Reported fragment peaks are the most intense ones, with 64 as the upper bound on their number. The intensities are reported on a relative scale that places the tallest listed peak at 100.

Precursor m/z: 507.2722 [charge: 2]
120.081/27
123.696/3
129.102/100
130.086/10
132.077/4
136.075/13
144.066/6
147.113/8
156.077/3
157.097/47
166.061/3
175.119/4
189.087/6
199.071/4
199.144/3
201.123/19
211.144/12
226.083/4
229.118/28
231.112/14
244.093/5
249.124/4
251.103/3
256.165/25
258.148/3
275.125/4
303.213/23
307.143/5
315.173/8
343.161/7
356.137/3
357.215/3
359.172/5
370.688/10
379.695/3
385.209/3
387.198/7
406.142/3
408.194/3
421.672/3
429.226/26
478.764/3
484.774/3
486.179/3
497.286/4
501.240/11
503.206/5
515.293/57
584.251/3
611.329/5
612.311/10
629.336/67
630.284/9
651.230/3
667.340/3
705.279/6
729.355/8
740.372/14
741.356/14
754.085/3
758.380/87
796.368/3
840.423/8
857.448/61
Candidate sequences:
  GVVENPDRK | firm
Mods: none
Chemical formula: C42H72N14O15
Calculated monoisotopic mass: 1012.5302 Da
Matched intensity: 77%
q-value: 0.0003
Protein match: Large ribosomal subunit protein eL28 (LOC113499812, A0A7E5W7E8)
Species: Trichoplusia ni
Observed mass: 1012.530 Da
Stretches of unproven order: P6-D7
Annotated peaks: [(129.102, "a2"), (130.086, "y1-NH3"), (147.113, "y1"), (157.097, "b2"), (199.144, "int VV"), (201.123, "int VE-CO"), (226.083, "int EN-H2O"), (229.118, "int VE"), (244.093, "int EN"), (256.165, "b3"), (258.148, "y4 2+"), (303.213, "y2"), (315.173, "y5 2+"), (343.161, "int VEN"), (357.215, "a4"), (370.688, "y6-H2O 2+"), (379.695, "y6 2+"), (385.209, "b4"), (429.226, "y7 2+"), (478.764, "y8 2+"), (497.286, "y4-H2O"), (515.293, "y4"), (611.329, "y5-H2O"), (612.311, "y5-NH3"), (629.336, "y5"), (740.372, "y6-H2O"), (741.356, "y6-NH3"), (758.380, "y6"), (840.423, "y7-NH3"), (857.448, "y7")]

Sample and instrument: The biological material was derived from Trichoplusia ni. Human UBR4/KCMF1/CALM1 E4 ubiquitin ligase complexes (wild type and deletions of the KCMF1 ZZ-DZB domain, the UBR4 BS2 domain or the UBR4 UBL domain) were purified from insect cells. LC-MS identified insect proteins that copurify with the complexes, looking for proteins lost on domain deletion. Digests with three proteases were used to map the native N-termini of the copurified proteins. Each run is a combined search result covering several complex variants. Conditions of this sample: strain: High Five cells; material: purified recombinant human UBR4/KCMF1/CALM1 complex with copurified insect proteins; extract: HisTrap affinity and size-exclusion purification. The proteins were cleaved with trypsin. Run on Orbitrap Exploris 480, fragmented with HCD.